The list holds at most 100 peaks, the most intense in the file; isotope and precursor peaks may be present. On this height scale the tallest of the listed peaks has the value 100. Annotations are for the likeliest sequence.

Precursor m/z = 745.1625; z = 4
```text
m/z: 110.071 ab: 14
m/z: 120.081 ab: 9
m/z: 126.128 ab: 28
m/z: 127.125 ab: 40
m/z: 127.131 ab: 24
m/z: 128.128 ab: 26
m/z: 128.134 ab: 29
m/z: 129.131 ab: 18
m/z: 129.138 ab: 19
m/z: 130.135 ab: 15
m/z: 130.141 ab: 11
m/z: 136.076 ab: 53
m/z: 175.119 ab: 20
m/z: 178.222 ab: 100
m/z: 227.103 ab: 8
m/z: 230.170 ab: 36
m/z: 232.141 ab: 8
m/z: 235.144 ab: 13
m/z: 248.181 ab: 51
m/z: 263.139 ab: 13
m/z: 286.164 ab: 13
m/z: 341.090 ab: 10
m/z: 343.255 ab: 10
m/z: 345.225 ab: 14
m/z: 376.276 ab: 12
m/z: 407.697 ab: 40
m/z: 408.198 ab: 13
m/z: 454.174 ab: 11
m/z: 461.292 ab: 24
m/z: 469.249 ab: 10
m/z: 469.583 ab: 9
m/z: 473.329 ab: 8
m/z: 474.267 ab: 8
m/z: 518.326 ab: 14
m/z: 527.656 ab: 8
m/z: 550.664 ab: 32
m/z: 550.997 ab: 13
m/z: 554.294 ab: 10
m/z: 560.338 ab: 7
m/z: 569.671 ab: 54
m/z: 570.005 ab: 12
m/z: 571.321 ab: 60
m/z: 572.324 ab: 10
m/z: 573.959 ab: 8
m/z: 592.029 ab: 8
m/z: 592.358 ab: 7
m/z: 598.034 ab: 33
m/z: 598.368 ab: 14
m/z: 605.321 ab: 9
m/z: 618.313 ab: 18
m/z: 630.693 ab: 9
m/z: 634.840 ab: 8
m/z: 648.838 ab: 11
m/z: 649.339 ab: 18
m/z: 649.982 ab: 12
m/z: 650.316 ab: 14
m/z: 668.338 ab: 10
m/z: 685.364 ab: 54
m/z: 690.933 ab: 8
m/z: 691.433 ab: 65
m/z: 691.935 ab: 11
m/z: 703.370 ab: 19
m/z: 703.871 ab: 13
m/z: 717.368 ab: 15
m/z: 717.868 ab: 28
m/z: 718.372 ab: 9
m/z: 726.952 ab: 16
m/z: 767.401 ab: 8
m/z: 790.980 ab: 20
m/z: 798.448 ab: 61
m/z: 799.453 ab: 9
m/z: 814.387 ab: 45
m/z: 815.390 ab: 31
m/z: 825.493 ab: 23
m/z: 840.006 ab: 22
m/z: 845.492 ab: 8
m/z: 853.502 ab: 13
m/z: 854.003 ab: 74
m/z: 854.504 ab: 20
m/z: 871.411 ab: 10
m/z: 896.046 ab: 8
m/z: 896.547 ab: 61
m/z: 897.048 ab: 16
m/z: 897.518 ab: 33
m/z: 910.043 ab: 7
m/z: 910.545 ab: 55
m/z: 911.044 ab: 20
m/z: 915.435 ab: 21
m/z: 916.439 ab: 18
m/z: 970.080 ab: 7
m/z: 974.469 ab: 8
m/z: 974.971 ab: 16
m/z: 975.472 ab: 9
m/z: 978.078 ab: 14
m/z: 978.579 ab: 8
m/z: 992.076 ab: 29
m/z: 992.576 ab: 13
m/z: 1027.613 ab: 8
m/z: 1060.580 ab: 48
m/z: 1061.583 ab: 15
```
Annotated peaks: 126.128 reporter ion, 127.125 reporter ion, 127.131 reporter ion, 128.128 reporter ion, 128.134 reporter ion, 129.131 reporter ion, 129.138 reporter ion, 130.135 reporter ion, 130.141 reporter ion, 136.076 immonium Y, 175.119 y1, 227.103 int PE, 230.170 tag ion, 232.141 y2, 235.144 int YV-CO, 263.139 int YV, 286.164 y5++, 343.255 b1, 345.225 y3, 461.292 b8+++, 474.267 y4, 527.656 b10+++, 554.294 y5-NH3, 571.321 y5, 572.324 y5 iso1, 668.338 y6-NH3, 685.364 y6, 691.433 b8++, 691.935 b8++ iso1, 726.952 b9++, 790.980 b10++, 798.448 y7, 799.453 y7 iso1, 825.493 b11-H3PO4++, 854.003 b12-H3PO4++, 854.504 b12-H3PO4++ iso1, 897.518 y8, 910.545 b13-H3PO4++, 911.044 b13-H3PO4++ iso1, 992.076 b14-H3PO4++, 992.576 b14-H3PO4++ iso1, 1060.580 y9, 1061.583 y9 iso1
Suggested sequence: [+229.1629]-IK[+229.1629]ERPALDAQS[+79.9663]GIYVINPELGR
Confidence: very high, 99%
PTMs: a TMT 6/10/11-plex tag on the N-terminus, a TMT 6/10/11-plex tag on K2 and phosphorylation on S11; Formula: C124[13C]8H220N33[15N]2O40P; Precursor mass error: +0.2 ppm; From protein: Microfibril-associated glycoprotein 3 (Mfap3, Q922T2); Position in protein: 264-285; Observed mass: 2976.621 Da

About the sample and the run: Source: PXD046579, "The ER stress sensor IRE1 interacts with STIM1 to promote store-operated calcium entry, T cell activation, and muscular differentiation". Sample origin: Mus musculus. Sample conditions: strain: mouse embryonic fibroblasts; material: cells; medium: 25 mM glucose medium; extract: Fe-NTA phosphopeptide enrichment; mixed genotypes: IRE1 knockout and IRE1 knockout with IRE1-HA re-expression. The enzyme used for digestion was trypsin. The measurements used Orbitrap Fusion Lumos as the mass spectrometer and HCD for fragmentation.